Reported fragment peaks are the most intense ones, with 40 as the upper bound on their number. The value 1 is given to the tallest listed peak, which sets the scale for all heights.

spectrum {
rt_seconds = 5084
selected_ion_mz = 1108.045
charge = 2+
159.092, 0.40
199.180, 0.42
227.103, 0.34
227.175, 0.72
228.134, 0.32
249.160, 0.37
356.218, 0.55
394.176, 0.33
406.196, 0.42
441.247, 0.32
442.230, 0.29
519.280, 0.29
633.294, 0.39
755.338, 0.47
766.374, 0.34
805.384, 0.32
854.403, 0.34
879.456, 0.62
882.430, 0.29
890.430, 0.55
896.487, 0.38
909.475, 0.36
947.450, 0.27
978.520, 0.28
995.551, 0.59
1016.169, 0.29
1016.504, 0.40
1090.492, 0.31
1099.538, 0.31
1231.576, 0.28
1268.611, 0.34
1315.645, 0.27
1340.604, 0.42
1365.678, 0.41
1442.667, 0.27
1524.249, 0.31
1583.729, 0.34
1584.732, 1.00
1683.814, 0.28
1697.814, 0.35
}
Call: IIEYIGEEEATLVDFVC[Carbamidomethyl]SK
Posterior probability: 0.90
Calculated monoisotopic mass: 2214.0766 Da | Share of listed intensity explained: 29% | Backbone bonds with an ion: 8 of 18 | From protein: RNA-binding protein 25 (RBM25, P49756) | Protein positions: 779-797 | Organism: Homo sapiens | Measured neutral mass: 2214.075 Da | Order not fixed by the main ion series: G6-E8, E9-L12, D14-V16, C17-K19
Matched peaks:
* 227.18 = b2
* 356.22 = b3
* 755.34 = y6
* 199.18 = a2
* 406.20 = internal IEY
* 854.40 = y7
* 1268.61 = y11
* 1583.73 = y14
* 394.18 = y3
* 1099.54 = p-17^2+
* 519.28 = b4

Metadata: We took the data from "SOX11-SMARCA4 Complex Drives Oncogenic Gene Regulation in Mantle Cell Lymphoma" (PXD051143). The sample was sourced from Homo sapiens. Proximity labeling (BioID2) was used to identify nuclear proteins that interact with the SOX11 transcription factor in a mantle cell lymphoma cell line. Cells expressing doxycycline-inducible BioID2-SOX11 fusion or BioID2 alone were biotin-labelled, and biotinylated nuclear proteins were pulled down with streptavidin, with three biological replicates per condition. Conditions of this sample: strain: JVM2; material: nuclear protein extract; genotype: BioID2 only (control); treatment: doxycycline 0.1 ug/mL and biotin 50 uM; time: 24 h; extract: streptavidin pull-down of biotinylated proteins. Protease for the digest: trypsin. Spectra were recorded on Orbitrap Fusion Lumos using HCD fragmentation.